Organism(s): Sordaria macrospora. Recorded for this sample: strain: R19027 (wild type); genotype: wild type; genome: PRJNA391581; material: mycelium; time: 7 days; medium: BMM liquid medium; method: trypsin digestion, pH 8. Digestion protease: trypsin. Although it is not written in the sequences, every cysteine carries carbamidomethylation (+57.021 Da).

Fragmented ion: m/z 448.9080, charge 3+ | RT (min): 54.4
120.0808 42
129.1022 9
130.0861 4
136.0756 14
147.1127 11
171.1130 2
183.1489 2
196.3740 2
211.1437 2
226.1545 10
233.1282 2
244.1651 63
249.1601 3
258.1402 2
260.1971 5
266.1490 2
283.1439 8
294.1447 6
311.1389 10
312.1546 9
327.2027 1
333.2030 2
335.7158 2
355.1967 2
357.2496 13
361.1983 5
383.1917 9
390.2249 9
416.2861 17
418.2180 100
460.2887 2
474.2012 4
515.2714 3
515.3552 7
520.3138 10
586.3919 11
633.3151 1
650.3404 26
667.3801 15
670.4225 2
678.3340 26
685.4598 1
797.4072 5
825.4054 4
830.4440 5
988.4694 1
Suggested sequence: RGFGPYFYLPK - 0.99
Modified residues: none; Formula: C68H93N15O14; Cleavages seen: 8 of 10; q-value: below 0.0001; Protein match: Malate synthase (SMACR_05223, A0A8S8ZTF3); Location: 207-217; Order taken from the database: R1-F3
Peak assignments:
mz,ion
120.0808,immonium F
129.1022,y1-18
130.0861,y1-17
136.0756,immonium Y
147.1127,y1
183.1489,internal-LP-28
211.1437,internal-LP
226.1545,y2-18
244.1651,y2
258.1402,b5^2+
283.1439,internal-YF-28
311.1389,internal-YF
333.2030,a3
357.2496,y3
361.1983,b3
390.2249,a4
418.2180,b4
474.2012,internal-YFY
515.2714,b5
520.3138,y4
650.3404,a6
667.3801,y5
678.3340,b6
797.4072,a7
825.4054,b7
830.4440,y6
988.4694,b8